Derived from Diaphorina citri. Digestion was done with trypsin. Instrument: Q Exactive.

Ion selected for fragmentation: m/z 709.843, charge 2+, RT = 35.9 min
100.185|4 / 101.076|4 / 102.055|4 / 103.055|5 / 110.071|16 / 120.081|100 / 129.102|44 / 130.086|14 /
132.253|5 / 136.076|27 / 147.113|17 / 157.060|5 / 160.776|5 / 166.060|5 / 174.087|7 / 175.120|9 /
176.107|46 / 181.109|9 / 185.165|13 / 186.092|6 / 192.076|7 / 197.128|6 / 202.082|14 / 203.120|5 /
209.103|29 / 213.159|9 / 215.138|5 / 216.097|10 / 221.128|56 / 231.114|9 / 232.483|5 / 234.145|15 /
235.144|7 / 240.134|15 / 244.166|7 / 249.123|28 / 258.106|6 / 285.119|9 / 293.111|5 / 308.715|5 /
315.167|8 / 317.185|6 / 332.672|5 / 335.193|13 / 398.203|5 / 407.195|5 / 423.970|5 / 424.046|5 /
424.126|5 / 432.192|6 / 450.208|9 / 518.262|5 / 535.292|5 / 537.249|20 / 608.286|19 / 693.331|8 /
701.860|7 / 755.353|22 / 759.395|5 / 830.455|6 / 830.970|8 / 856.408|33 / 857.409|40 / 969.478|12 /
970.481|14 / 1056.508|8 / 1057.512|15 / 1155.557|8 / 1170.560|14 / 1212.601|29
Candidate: FTNSLTFASDTSK - firm
Calculated mass: 1417.6725 Da
Bonds covered: 10 of 12
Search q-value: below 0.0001
From protein: LOW QUALITY PROTEIN: apolipophorins-like (LOC103505251, A0A3Q0IJI9)
Precursor neutral mass: 1417.671 Da
Stretches of unproven order: F1-T2, S4-L5
Ion assignments: immonium F (120.081), a2 (221.128), y1-H2O (129.102), y8 (856.408), b2 (249.123), y7 (755.353), y5 (537.249), y6 (608.286), y1 (147.113), y2 (234.145), internal NS (202.082), b9 M+1 (970.481), y11 (1170.560), y1-NH3 (130.086), y3 (335.193), b9 (969.478), internal TN (216.097), b2-H2O (231.114), y10 (1056.508), internal NSL (315.167), internal NS-CO (174.087), b4-H2O (432.192), y3-H2O (317.185), internal LT-H2O (197.128), internal LT (215.138), internal TFAS (407.195)